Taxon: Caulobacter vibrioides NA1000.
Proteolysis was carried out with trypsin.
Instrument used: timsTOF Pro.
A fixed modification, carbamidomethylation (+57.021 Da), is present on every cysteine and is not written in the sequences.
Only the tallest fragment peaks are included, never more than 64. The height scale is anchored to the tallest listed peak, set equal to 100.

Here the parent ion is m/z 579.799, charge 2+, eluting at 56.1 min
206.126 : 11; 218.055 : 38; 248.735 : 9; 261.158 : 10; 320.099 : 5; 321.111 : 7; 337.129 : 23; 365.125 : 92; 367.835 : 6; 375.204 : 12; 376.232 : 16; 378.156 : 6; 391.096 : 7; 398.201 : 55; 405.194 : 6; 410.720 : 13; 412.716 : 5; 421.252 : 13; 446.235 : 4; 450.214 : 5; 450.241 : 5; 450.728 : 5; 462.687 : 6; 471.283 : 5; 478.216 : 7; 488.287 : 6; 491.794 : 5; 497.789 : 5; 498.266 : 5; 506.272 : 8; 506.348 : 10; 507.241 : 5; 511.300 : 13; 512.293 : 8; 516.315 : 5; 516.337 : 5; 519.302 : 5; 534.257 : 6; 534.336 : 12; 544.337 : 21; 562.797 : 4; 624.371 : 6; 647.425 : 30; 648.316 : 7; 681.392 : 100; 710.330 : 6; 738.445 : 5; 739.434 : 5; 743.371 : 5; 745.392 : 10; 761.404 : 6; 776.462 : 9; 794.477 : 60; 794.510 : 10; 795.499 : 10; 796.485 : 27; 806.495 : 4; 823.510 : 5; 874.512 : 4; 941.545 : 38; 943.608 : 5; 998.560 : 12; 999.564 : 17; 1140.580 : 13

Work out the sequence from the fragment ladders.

The precursor m/z of 579.799 at charge 2+ translates to a neutral mass of 1157.583 Da.

y ions in order from the C-terminus, measured from water plus a proton (19.018):
y ion 398.201: +379.183 = a gap of unknown composition
y ion 624.371: +226.170 = a gap consistent with L/I + L/I
y ion 681.392: +57.021 = G
y ion 794.477: +113.085 = L/I
y ion 941.545: +147.068 = F
y ion 998.560: +57.015 = G
Interval from the last y ion to the full peptide (MH+): 160.03 = C(+57.02)

b series from the N-terminal end, starting value H+ (1.007):
b2 218.055: +217.048 = tentatively C(+57.02) + G, order unknown
b3 365.125: +147.070 = F
b4 478.216: +113.091 = L/I
b6 648.316: +170.100 = tentatively A + V, or G + L/I, order unknown
b7 761.404: +113.088 = L/I
Last b ion to whole peptide (MH+, less water): 379.18 = a gap of unknown composition

Given the precursor mass, the b ion at 648.316 and the y ion at 624.371 break bonds that are 113.09 apart: L/I

Partial sequence: CGFLGLL<379.183>. Read L as L or I.

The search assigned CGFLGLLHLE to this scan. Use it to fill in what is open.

379.183: HLE, 379.186 by calculation
Calculated mass 1157.590 Da; observed 1157.583 Da.

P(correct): 99%
Labelled peaks:
ion	m/z
b2	218.055
FL internal	261.158
a3	337.129
b3	365.125
GFLG internal	375.204
y3	398.201
a4	450.214
y8^2+	471.283
b4	478.216
b9^2+	506.272
y5	624.371
b6	648.316
y6	681.392
b7	761.404
y7-H2O	776.462
y7	794.477
y8	941.545
y9	998.560